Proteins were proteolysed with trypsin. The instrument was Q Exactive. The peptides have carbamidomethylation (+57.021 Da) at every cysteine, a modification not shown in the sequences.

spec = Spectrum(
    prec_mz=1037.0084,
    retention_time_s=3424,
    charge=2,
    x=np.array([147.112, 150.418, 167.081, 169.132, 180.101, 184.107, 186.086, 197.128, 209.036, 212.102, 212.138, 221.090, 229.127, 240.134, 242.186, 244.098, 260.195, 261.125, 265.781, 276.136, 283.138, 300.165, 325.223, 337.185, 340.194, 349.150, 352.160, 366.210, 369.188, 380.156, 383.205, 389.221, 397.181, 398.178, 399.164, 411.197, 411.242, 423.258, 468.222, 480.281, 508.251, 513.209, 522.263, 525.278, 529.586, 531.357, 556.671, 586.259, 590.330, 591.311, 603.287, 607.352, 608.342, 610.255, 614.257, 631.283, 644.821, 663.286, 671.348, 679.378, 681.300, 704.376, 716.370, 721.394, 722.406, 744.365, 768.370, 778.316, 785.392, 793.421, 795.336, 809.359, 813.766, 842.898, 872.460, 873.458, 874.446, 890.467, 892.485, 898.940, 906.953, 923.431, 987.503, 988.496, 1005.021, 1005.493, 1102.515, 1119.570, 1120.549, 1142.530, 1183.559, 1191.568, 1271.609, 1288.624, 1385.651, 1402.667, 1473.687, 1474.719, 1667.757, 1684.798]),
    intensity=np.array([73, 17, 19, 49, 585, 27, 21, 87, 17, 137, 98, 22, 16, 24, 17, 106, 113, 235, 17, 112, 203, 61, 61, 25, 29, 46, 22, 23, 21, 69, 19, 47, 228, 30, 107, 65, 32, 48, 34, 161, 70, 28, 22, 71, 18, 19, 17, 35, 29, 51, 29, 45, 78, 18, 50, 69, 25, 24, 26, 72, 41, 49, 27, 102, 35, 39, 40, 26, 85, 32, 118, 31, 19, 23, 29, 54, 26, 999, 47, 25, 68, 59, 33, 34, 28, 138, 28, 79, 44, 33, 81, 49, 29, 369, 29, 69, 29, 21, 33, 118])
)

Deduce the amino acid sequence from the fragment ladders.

The neutral mass of the precursor (m/z 1037.0084, 2+) is 2072.002 Da.

y ladder as read from the C-terminus, with water plus a proton (19.018) as the base:
y1 147.112: +128.094 = K
y2 260.195: +113.083 = L/I
y3 423.258: +163.063 = Y
y4 480.281: +57.023 = G
y5 608.342: +128.061 = Q
y6 679.378: +71.036 = A
y7 793.421: +114.043 = N
y8 890.467: +97.046 = P
y9 1005.493: +115.026 = D
y10 1191.568: +186.075 = W
y11 1288.624: +97.056 = P
y12 1402.667: +114.043 = N
y13 1473.687: +71.020 = A
y15 1684.798: +211.111 = perhaps N + P (order unknown)
MH+ exceeds the last y ion by 388.21, corresponding to an unresolved gap

b series, read from the N-terminus, beginning at a proton (1.007):
b2 261.125: +260.118 = perhaps L/I + M(+15.99), or P + Y (order unknown)
b3 389.221: +128.096 = K
b ion 671.348: +282.127 = an unresolved gap
b ion 785.392: +114.044 = N
b ion 1183.559: +398.167 = an unresolved gap

Sequence with mass gaps: [260.118 Da]K[211.111 Da]ANPWDPNAQGYLK. Any L could be I.

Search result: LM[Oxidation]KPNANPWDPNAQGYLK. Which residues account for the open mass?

260.118 Da is LM[Oxidation], whose residues add up to 260.119.
211.111 Da is PN, whose residues add up to 211.096.
Whole peptide: calculated 2072.015 Da, measured 2072.002.

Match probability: 0.99
What each peak is: y1 = 147.112, y2 = 260.195, y3 = 423.258, y4 = 480.281, y5 = 608.342, y6 = 679.378, y7 = 793.421, y8 = 890.467, y9 = 1005.493, y10 = 1191.568, y11 = 1288.624, y11^2+ = 644.821, y12 = 1402.667, y13 = 1473.687, y15 = 1684.798, y15^2+ = 842.898, y16^2+ = 906.953, b2 = 261.125, b3 = 389.221, b6 = 671.348, b7 = 785.392, b10 = 1183.559, y2-H2O = 242.186, y5-NH3 = 591.311, y8-NH3 = 873.458, y9-H2O = 987.503, y11-NH3 = 1271.609, y12-NH3 = 1385.651, y15-NH3 = 1667.757, b2-CH4SO = 197.128, b3-CH4SO = 325.223, b6-CH4SO = 607.352, b7-CH4SO = 721.394, b7-NH3 = 768.370, int(PN-CO) = 184.107, int(NA) = 186.086, int(PN) = 212.102, int(GY) = 221.090, int(M[Oxidation]K) = 276.136, int(PNA) = 283.138, int(KPN) = 340.194, int(QGY) = 349.150, int(PNAN) = 397.181, int(NPW) = 398.178, int(PWD) = 399.164, int(PNAQ) = 411.197, int(NPWD) = 513.209, int(PWDPN) = 610.255, int(PNAQGY) = 631.283, int(PWDPNA) = 681.300